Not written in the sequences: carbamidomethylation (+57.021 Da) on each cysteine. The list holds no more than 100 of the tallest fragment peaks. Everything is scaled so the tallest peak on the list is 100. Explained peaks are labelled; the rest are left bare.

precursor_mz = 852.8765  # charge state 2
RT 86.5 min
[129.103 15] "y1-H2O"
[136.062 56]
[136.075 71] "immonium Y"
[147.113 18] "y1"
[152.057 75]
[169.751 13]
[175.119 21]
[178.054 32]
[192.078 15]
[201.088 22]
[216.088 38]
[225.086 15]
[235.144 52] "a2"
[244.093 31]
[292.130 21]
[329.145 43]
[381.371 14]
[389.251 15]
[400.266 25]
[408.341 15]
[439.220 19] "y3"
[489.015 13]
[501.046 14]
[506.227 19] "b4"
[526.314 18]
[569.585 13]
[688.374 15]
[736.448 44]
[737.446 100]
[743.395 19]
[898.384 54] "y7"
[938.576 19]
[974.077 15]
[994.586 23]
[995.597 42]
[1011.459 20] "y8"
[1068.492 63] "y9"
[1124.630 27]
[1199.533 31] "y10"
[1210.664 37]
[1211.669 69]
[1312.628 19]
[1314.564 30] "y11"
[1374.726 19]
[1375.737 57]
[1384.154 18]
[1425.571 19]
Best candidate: VYQDMGLSDQEYEK 0.99
Modified residues: none
Calculated monoisotopic mass: 1703.7349 Da
Intensity explained: 27%
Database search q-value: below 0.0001
Protein: Phosphoribosylformylglycinamidine synthase subunit PurL (purL, P65900)
Protein's organism: Staphylococcus aureus
Precursor neutral mass: 1703.738 Da
Stretches of unproven order: V1-Q3, S8-E11, Y12-E13

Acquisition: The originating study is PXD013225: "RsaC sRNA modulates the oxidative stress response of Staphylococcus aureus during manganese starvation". Organism: Staphylococcus aureus. The study examines how the atypical small RNA RsaC of Staphylococcus aureus controls the oxidative stress response, manganese import and nutritional immunity. Label-free proteomics compared cytoplasmic proteins of tested strains grown for 6 h in BHI or in manganese-depleted (chelex-treated) BHI with or without added MnCl2. The sample: material: cytoplasmic proteins; method: label-free nanoLC-MS/MS. For digestion, trypsin was used.